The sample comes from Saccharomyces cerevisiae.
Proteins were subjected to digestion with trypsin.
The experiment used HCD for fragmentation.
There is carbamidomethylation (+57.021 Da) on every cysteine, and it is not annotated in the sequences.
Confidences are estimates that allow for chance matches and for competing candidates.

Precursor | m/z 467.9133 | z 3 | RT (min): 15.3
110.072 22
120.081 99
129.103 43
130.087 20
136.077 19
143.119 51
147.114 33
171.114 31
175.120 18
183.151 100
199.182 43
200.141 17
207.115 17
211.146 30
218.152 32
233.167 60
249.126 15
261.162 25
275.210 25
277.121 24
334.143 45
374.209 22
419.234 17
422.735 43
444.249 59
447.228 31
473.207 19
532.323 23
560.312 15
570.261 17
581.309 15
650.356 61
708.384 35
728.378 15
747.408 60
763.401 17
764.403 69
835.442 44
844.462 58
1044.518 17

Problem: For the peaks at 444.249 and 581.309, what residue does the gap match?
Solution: Observed 137.060, residue mass 137.059, matched to histidine (H).

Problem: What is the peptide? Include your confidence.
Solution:
1. PIFSTQFHPEAK (0.99)

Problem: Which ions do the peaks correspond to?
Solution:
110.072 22 immonium H
120.081 99 immonium F
129.103 43 y1-H2O
130.087 20 y1-NH3
136.077 19 n/a
143.119 51 n/a
147.114 33 y1
171.114 31 n/a
175.120 18 n/a
183.151 100 a2
199.182 43 n/a
200.141 17 y2-H2O
207.115 17 n/a
211.146 30 b2
218.152 32 y2
233.167 60 n/a
249.126 15 n/a
261.162 25 n/a
275.210 25 n/a
277.121 24 n/a
334.143 45 n/a
374.209 22 n/a
419.234 17 n/a
422.735 43 n/a
444.249 59 y4
447.228 31 n/a
473.207 19 n/a
532.323 23 n/a
560.312 15 n/a
570.261 17 n/a
581.309 15 y5
650.356 61 n/a
708.384 35 n/a
728.378 15 y6
747.408 60 n/a
763.401 17 n/a
764.403 69 n/a
835.442 44 n/a
844.462 58 n/a
1044.518 17 y9